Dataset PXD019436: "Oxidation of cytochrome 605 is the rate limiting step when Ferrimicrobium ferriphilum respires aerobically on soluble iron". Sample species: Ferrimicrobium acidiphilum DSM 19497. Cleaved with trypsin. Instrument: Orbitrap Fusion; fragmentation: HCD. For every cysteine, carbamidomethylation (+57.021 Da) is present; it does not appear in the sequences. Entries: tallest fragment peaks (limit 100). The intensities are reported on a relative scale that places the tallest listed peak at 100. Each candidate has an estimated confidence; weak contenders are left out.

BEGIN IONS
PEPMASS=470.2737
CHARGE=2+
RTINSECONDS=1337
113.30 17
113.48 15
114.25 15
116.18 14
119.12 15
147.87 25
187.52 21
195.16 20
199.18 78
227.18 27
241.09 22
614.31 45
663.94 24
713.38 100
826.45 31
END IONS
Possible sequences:
1. LLVSHGWK (confidence 0.90)
Modifications: none
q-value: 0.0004
From protein: Oligopeptide-binding protein AppA (appA1, A0A0D8FR19)
Organism: Ferrimicrobium acidiphilum
Neutral mass: 938.533 Da
Peak labels: a2 at 199.18, b2 at 227.18, y5 at 614.31, y6 at 713.38, y7 at 826.45